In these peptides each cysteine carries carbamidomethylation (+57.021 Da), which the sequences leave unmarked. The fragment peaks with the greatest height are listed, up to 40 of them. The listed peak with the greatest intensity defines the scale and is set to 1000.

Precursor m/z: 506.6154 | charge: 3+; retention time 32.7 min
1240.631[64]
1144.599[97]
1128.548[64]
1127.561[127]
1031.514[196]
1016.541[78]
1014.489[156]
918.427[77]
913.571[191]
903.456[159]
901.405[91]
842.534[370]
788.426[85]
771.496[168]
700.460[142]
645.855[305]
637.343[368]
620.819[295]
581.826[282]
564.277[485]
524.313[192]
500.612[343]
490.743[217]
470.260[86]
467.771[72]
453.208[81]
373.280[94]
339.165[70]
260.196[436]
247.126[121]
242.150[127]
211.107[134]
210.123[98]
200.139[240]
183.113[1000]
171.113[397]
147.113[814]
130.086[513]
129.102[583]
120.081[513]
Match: QVQDLEREFLIK
ID confidence: very strong, 99%
Also possible: none
Mods: none; Matched intensity: 62%; Bond coverage: 7 of 11; Protein match: Regulator of nonsense transcripts 2 (UPF2, Q9HAU5); Position in protein: 999-1010
Matched peaks:
Imm-F 120.081
y1-H2O 129.102
y1-NH3 130.086
y1 147.113
a2 200.139
b2-H2O 210.123
b2-NH3 211.107
y2 260.196
b3-NH3 339.165
y3 373.280
b4-H2O 453.208
y7²⁺ 467.771
b8-H2O²⁺ 490.743
precursor-H2O³⁺ 500.612
y8²⁺ 524.313
b9-H2O²⁺ 564.277
y9²⁺ 581.826
b10-H2O²⁺ 620.819
y10-NH3²⁺ 637.343
y10²⁺ 645.855
b10-H2O 1240.631

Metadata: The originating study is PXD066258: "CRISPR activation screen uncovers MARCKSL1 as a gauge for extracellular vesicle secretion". Biological source: Homo sapiens. Digestion enzyme: trypsin. Method used for fragmentation: HCD.